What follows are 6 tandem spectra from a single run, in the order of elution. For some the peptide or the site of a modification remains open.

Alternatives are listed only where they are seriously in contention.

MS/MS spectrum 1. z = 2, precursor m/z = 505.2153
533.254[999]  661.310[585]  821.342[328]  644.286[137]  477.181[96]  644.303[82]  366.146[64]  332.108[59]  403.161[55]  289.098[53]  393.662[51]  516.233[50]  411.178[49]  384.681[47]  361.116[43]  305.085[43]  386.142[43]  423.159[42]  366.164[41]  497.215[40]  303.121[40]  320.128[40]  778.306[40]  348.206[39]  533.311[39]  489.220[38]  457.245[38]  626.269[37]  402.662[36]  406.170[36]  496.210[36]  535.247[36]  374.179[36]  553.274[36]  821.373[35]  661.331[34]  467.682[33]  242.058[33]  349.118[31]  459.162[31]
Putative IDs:
* STC[Carbamidomethyl]QPTC[Carbamidomethyl]R: medium, 65%
Ions assigned: 533.254: y4 | 661.310: y5 | 821.342: y6 | 644.286: y5-NH3 | 477.181: b4 | 289.098: internal-C[Carbamidomethyl]Q | 516.233: y4-NH3 | 411.178: y6^2 | 402.662: y6-NH3^2 | 496.210: p-H2O^2 | 349.118: b3 | 459.162: b4-H2O

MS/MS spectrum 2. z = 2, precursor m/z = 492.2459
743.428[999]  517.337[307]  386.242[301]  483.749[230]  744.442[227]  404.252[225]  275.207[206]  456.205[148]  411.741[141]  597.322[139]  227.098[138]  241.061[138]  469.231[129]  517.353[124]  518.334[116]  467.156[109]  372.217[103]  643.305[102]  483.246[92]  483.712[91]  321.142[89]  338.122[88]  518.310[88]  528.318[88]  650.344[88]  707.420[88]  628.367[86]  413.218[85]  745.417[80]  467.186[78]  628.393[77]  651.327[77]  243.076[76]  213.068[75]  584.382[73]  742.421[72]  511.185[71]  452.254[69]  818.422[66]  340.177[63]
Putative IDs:
* C[Pyro-carbamidomethyl]PPELEKK: low, 60%
Ions assigned: 743.428: y6 | 517.337: y4 | 386.242: y3-H2O | 404.252: y3 | 275.207: y2 | 411.741: y7-H2O^2 | 597.322: internal-PELEK | 241.061: b2 | 469.231: internal-PELE | 467.156: b4 | 372.217: y6^2 | 483.246: p-H2O^2 | 338.122: b3 | 628.367: y5-H2O | 213.068: a2

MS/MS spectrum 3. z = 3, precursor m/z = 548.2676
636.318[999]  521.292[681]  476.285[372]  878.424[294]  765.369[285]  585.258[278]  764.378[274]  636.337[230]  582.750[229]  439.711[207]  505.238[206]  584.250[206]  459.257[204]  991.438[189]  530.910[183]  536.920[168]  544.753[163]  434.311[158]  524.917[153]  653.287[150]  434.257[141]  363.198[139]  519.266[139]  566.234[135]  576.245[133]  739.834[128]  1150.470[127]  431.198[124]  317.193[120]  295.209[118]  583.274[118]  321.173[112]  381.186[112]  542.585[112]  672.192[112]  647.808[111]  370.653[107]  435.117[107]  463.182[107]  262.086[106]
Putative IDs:
* AKYIC[Carbamidomethyl]ENQDSISSK: high, 99%
Specificity: one end was not made by the enzyme
Ions assigned: 636.318: b5 | 521.292: y5 | 476.285: b4 | 878.424: y8 | 765.369: b6 | 764.378: y7 | 439.711: y8^2 | 584.250: y10^2 | 459.257: b4-NH3 | 653.287: b11-NH3^2 | 434.257: y4 | 363.198: b3 | 739.834: b13-H2O^2 | 1150.470: y10-NH3 | 431.198: b7-H2O^2 | 321.173: y3 | 542.585: p-NH3^3

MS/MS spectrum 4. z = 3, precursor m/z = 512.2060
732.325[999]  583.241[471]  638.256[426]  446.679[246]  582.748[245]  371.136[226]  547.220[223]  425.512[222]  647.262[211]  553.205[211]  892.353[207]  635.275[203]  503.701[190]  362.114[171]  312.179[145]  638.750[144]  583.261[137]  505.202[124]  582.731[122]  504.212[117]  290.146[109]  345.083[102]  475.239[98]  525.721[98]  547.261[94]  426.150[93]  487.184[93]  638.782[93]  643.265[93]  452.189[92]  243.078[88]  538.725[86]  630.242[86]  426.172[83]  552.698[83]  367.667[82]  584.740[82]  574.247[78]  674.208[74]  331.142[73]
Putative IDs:
* C[Pyro-carbamidomethyl]VQASNC[Carbamidomethyl]PC[Carbamidomethyl]YHR: medium, 75%
Ions assigned: 732.325: y5 | 638.256: y10-NH3^2 | 446.679: y6^2 | 371.136: b3 | 547.220: y8^2 | 892.353: y6 | 635.275: y4 | 503.701: y7^2 | 362.114: internal-SNC[Carbamidomethyl] | 312.179: y2 | 582.731: y9^2 | 475.239: y3 | 243.078: b2

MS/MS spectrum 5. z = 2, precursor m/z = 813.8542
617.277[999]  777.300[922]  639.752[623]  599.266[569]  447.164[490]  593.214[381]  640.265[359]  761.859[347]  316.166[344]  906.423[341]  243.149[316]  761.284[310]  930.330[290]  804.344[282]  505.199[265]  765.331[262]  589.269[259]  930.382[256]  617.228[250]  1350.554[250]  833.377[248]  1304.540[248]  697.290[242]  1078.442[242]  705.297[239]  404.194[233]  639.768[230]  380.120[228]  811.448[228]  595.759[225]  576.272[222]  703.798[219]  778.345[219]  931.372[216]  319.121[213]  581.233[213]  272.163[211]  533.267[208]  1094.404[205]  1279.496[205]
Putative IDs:
* GQTC[Carbamidomethyl]GLC[Carbamidomethyl]GNFNSIQA: low, 55%
Ions assigned: 617.277: b6 | 777.300: b7 | 599.266: b6-H2O | 447.164: b4 | 833.377: y8-NH3 | 1279.496: b12-NH3

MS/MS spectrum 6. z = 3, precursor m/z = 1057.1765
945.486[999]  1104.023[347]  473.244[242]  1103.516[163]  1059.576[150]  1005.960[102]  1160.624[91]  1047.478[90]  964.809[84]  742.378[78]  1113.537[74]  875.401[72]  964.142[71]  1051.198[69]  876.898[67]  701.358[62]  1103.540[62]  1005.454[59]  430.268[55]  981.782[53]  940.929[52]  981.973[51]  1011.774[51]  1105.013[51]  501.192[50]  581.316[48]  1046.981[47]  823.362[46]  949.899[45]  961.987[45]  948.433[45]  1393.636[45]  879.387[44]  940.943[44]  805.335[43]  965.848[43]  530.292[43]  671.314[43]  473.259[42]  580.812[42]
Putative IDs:
* NFPPSQDASGDLYTTSSQLTLPATQC[Carbamidomethyl]LAGK selected as M+1: low, 45%
* NFPPSQDASGDLYTTSSQ[Deamidated]LTLPATQC[Carbamidomethyl]LAGK: very low, 10%
Ions assigned (top candidate): 945.486: y9 | 473.244: y9^2 | 961.987: y18-NH3^2 | 671.314: b6

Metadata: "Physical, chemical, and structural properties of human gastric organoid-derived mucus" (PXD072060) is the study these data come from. The study's record names Homo sapiens and Sus scrofa domesticus. The digest was prepared with trypsin. The spectra were recorded on Bruker Daltonics timsTOF series.